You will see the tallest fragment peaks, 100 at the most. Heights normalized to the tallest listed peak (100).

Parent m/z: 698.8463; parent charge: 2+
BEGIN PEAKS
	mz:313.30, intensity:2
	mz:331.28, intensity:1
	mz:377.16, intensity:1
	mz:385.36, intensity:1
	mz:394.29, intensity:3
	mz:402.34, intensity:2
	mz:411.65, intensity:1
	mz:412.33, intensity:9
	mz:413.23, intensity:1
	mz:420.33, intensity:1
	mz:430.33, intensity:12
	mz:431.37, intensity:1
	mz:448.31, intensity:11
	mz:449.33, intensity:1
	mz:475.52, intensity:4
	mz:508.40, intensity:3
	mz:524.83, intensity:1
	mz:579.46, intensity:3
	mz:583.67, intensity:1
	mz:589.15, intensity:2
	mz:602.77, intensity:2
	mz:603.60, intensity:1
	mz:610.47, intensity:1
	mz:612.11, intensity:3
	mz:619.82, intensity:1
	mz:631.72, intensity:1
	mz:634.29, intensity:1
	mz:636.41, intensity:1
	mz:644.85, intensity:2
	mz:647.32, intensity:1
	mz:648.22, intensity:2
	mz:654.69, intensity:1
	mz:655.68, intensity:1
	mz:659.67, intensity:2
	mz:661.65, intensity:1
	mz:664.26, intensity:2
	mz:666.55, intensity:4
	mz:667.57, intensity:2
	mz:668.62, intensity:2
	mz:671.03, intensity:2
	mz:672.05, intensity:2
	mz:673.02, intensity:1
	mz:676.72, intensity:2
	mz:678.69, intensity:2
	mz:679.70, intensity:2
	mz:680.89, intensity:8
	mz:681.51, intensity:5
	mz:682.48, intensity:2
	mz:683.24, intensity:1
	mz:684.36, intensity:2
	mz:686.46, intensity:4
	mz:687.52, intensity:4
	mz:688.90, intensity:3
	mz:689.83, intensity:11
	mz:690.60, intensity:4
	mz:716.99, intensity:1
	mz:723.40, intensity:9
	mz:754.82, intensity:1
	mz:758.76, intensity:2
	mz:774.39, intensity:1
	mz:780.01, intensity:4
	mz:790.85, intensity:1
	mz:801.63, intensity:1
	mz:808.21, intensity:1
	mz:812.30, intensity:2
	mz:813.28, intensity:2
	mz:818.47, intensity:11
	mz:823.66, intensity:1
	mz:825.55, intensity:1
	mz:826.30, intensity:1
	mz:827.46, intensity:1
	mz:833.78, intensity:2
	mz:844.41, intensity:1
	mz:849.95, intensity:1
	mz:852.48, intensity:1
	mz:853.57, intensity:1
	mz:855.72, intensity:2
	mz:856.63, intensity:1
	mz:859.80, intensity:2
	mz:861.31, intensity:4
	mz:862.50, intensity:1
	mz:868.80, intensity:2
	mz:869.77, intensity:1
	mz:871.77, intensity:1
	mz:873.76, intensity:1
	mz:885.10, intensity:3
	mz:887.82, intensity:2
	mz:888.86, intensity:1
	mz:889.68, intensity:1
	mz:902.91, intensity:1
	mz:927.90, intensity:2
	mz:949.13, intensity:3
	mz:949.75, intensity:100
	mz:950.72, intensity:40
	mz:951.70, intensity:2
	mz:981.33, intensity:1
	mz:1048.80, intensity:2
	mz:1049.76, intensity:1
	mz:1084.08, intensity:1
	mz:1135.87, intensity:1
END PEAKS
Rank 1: SSSSVPWSAGYIR, confident, 99%
PTMs: none
Precursor mass error: -0.2 ppm
Bonds covered: 5 of 12
Observed mass: 1395.678 Da
Annotation: 508.40 [y4], 579.46 [y5], 666.55 [y6], 949.75 [y8], 475.52 [y8^2+], 612.11 [y11^2+], 448.31 [b5], 818.47 [b8], 430.33 [b5-H2O], 689.83 [precursor-H2O^2+], 431.37 [b5-H2O M+1], 449.33 [b5 M+1], 667.57 [y6 M+1], 950.72 [y8 M+1]

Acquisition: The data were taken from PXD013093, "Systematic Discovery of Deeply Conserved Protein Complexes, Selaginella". The material is from Selaginella moellendorffii. Sample details: run type: fraction series; material: green tissue; extract: native protein extract, size exclusion chromatography; fraction: SEC fraction 20. Digestion enzyme: trypsin. Note that the instrument was Orbitrap Fusion Lumos. Expect fragment mass errors of up to 0.5 m/z.